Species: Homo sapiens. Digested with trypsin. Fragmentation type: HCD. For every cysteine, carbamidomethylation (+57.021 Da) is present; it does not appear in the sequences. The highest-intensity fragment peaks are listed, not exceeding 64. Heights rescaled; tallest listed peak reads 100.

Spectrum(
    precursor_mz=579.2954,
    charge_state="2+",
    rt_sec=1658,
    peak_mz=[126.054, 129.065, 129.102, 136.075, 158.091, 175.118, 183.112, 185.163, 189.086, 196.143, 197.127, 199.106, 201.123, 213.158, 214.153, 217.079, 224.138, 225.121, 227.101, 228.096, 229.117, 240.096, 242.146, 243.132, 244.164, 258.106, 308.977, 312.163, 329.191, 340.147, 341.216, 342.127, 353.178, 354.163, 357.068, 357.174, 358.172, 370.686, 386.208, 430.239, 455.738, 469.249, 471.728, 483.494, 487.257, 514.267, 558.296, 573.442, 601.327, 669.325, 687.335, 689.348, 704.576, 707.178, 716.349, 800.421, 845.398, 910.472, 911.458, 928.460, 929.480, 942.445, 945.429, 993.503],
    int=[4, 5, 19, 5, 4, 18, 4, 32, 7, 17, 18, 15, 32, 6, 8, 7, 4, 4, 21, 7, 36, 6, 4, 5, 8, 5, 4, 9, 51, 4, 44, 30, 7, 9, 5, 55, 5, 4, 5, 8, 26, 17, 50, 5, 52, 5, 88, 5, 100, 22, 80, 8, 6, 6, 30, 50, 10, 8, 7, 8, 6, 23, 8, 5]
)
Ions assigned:
m/z 175.12: y1 +R
m/z 329.19: y3 +PG
m/z 430.24: y4 +T
m/z 487.26: y5 +G
m/z 558.30: y6 +A
m/z 687.34: y7 +E
m/z 800.42: y8 +I
m/z 229.12: b2 +VE
m/z 357.17: b3 +Q
m/z 158.09: y1-NH3
m/z 312.16: y3-NH3
m/z 469.25: y5-H2O
m/z 669.33: y7-H2O
m/z 910.47: y9-H2O
m/z 911.46: y9-NH3
m/z 455.74: y9-H2O(2+)
m/z 340.15: b3-NH3
m/z 201.12: a2
m/z 129.07: internal AG
m/z 199.11: internal TP
m/z 214.15: internal QI-CO
m/z 225.12: internal IE-H2O
m/z 240.10: internal EQ-H2O
m/z 242.15: internal QI
m/z 243.13: internal IE
m/z 258.11: internal EQ
Rank 1: VEQIEAGTPGR selected as M+1 (highly likely, 90%)
PTMs: none | Monoisotopic mass: 1155.5884 Da | Backbone bonds with an ion: 8 of 10 | Protein match: Thioredoxin reductase 1, cytoplasmic (TXNRD1, Q16881) | Species: Homo sapiens